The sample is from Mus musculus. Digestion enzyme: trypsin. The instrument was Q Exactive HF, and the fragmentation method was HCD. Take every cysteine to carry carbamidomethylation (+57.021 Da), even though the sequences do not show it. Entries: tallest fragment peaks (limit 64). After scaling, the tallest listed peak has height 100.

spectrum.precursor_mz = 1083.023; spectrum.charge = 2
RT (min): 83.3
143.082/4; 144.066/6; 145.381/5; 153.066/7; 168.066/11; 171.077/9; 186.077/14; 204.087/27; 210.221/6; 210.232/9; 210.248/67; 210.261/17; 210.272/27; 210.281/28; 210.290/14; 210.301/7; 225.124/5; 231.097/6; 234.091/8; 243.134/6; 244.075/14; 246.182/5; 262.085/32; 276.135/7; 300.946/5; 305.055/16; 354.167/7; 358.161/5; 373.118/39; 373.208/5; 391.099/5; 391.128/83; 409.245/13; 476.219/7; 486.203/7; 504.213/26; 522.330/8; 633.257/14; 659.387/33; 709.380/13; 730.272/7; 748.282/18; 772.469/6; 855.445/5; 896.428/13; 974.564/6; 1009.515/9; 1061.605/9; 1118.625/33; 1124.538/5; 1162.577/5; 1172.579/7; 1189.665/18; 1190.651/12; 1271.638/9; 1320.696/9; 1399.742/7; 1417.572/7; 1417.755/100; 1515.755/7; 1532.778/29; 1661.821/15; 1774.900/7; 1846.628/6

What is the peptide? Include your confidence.
CTELEDPMAGSTTIHLYVK
Assignment confidence: almost certain
Lower-ranked matches: none in contention

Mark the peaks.
246.182 = y2, 409.245 = y3, 522.330 = y4, 659.387 = y5, 772.469 = y6, 974.564 = y8, 1061.605 = y9, 1118.625 = y10, 1189.665 = y11, 1320.696 = y12, 1417.755 = y13, 709.380 = y13++, 1532.778 = y14, 1661.821 = y15, 1774.900 = y16, 262.085 = b2, 391.128 = b3, 504.213 = b4, 633.257 = b5, 748.282 = b6, 1399.742 = y13-H2O, 1515.755 = y14-NH3, 244.075 = b2-H2O, 373.118 = b3-H2O, 486.203 = b4-H2O, 730.272 = b6-H2O, 234.091 = a2, 476.219 = a4, 225.124 = EL-H2O internal, 231.097 = TE internal, 243.134 = EL internal, 358.161 = LED internal

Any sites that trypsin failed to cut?
There are none.

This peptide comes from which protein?
Macrophage colony-stimulating factor 1 receptor (Csf1r, P09581), residues 84 to 102.

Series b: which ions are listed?
b2, b3, b4, b5 and b6.